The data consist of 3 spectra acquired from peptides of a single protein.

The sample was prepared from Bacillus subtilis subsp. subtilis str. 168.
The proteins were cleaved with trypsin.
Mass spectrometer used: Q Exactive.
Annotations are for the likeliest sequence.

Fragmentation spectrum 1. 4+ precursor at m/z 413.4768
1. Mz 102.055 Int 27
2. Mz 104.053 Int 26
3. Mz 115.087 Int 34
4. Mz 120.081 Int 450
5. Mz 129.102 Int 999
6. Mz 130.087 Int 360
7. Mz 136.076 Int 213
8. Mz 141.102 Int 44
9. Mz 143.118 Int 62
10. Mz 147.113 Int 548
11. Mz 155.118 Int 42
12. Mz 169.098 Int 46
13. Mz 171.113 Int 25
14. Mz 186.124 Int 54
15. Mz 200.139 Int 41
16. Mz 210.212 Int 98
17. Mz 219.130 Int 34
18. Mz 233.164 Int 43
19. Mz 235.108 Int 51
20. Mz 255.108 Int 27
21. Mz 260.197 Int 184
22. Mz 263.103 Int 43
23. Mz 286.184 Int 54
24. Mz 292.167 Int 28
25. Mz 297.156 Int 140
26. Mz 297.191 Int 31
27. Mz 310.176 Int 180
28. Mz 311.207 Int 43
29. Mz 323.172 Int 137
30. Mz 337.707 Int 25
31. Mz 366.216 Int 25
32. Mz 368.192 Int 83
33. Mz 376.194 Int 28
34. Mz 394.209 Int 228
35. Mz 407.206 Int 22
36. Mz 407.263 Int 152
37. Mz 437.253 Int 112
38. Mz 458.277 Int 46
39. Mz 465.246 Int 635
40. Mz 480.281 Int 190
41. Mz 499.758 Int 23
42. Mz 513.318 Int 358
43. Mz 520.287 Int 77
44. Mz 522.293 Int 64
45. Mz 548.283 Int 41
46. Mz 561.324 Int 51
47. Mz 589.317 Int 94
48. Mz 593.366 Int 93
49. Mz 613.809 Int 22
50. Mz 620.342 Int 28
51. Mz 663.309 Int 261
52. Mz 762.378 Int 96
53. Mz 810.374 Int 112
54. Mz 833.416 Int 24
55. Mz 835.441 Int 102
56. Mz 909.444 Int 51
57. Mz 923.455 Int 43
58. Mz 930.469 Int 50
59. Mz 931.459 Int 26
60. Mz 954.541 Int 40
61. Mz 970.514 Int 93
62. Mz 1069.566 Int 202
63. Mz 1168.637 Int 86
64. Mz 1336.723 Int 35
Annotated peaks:
147.113  y1
260.197  y2
407.263  y3
522.293  y4
954.541  y7
1069.566  y8
1168.637  y9
620.342  y10 2+
1336.723  y11
129.102  y1-H2O
130.087  y1-NH3
297.156  b3-H2O
394.209  b4-H2O
465.246  b5-H2O
835.441  b8-H2O
499.758  b9-H2O 2+
613.809  b11-H2O 2+
102.055  a1
141.102  internal PA-CO
143.118  internal AV-CO
169.098  internal PA
171.113  internal AV
186.124  internal GK
235.108  internal DF-CO
263.103  internal DF
297.191  internal KPA
548.283  internal DRYI
120.081  Imm-F
136.076  Imm-Y
ID: EGKPAVDRYIDFLK [99%]

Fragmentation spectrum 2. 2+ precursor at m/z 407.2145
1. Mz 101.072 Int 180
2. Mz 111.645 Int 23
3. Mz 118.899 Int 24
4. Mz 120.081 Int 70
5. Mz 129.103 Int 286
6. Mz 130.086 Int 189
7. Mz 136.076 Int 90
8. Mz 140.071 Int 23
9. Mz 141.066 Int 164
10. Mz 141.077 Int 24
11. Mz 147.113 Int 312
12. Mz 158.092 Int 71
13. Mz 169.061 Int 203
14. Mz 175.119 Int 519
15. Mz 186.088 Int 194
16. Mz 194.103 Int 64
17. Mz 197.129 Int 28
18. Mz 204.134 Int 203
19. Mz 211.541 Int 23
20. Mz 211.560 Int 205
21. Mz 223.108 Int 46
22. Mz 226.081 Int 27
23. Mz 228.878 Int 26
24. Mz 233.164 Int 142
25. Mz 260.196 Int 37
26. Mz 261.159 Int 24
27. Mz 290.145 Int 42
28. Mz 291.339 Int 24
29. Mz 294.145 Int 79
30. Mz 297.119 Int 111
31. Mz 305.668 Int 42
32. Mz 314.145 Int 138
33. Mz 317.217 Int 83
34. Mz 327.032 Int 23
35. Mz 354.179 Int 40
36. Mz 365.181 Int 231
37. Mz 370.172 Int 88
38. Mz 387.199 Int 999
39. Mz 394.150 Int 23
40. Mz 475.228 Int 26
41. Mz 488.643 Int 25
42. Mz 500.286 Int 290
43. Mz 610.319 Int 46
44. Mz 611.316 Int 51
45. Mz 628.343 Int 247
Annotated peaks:
175.119  y1
290.145  y2
387.199  y3
500.286  y4
628.343  y5
186.088  b2
314.145  b3
370.172  y3-NH3
610.319  y5-H2O
611.316  y5-NH3
305.668  y5-H2O 2+
169.061  b2-NH3
297.119  b3-NH3
158.092  a2
101.072  Imm-Q
ID: ANQLPDR [99%]

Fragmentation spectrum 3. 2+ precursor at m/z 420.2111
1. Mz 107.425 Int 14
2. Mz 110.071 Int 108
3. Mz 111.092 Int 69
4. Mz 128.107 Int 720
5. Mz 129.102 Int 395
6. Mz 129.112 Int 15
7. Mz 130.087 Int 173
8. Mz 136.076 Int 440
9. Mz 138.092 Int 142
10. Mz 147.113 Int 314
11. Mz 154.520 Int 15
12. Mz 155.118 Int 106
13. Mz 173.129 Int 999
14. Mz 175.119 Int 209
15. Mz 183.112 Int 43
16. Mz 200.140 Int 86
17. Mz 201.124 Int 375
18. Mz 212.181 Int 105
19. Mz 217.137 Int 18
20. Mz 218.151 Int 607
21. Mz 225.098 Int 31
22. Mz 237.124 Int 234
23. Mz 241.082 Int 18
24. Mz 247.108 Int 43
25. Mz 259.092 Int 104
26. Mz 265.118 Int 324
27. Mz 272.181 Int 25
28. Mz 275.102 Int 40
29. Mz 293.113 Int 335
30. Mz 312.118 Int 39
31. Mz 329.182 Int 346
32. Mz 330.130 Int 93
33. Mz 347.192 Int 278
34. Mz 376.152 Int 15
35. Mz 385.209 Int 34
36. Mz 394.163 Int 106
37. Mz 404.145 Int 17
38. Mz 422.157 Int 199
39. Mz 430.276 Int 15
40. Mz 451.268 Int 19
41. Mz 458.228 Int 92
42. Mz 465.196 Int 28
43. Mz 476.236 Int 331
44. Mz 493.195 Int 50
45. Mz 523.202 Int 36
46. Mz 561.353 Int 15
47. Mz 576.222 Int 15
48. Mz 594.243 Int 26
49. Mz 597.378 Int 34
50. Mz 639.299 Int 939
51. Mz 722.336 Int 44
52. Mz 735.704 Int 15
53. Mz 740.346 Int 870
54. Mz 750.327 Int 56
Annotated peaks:
147.113  y1
218.151  y2
347.192  y3
476.236  y4
639.299  y5
740.346  y6
201.124  b2
129.102  y1-H2O
130.087  y1-NH3
200.140  y2-H2O
329.182  y3-H2O
458.228  y4-H2O
722.336  y6-H2O
183.112  b2-H2O
173.129  a2
237.124  internal TY-CO
241.082  internal EE-H2O
247.108  internal TY-H2O
259.092  internal EE
265.118  internal TY
275.102  internal YE-H2O
293.113  internal YE
312.118  internal EEA-H2O
330.130  internal EEA
376.152  internal TYE-H2O
394.163  internal TYE
404.145  internal YEE-H2O
422.157  internal YEE
493.195  internal YEEA
523.202  internal TYEE
136.076  Imm-Y
ID: VTYEEAK [99%]

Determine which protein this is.
Oligopeptidase PepF (pepF, O31605).

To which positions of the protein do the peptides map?
ANQLPDR (68-74), VTYEEAK (383-389), EGKPAVDRYIDFLK (609-622).

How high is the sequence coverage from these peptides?
They cover 28 of 670 residues (4%).